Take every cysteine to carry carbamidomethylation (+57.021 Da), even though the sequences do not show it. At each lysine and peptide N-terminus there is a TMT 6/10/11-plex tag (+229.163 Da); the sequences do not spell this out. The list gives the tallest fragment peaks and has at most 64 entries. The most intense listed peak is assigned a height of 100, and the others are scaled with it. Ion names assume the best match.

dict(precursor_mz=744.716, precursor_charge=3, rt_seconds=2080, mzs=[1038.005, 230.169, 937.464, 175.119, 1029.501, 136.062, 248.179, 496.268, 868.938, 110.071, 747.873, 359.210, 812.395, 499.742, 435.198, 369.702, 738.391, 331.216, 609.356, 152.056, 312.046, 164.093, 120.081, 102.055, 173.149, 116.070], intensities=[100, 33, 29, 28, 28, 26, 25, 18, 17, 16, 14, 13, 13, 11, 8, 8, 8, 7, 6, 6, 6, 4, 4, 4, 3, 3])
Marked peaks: {"E immonium": 102.055, "H immonium": 110.071, "y1": 175.119, "whole tag": 230.169, "a1": 331.216, "b1": 359.210, "b4^2+": 369.702, "y3": 435.198, "b2": 496.268, "b6^2+": 499.742, "b3": 609.356, "b4": 738.391, "y10^2+": 747.873, "y11^2+": 812.395, "y12^2+": 868.938, "y13^2+": 937.464, "b13^2+": 1029.501}
Match: EHLEMELEKAEMER (99%)
PTMs: only the fixed ones
Formula: C89[13C]8H160N22[15N]2O31S2
Calculated mass: 2231.1332 Da
Share of listed intensity explained: 60%
Protein's organism: Homo sapiens
Residues whose order the peaks leave open: M5-E6, L7-E11, M12-E13

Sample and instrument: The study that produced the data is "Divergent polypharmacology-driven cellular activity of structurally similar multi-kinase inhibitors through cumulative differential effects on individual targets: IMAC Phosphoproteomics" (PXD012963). Sample: Homo sapiens. The sample: strain: NCI-H1155; material: cells; health: lung cancer cell line; dose: 1 µM; time: 3 h; extract: IMAC phosphopeptide enrichment; tmt channels: DMSO vehicle, foretinib, cabozantinib (duplicates each). Proteins were subjected to digestion with trypsin. These spectra were measured on Q Exactive.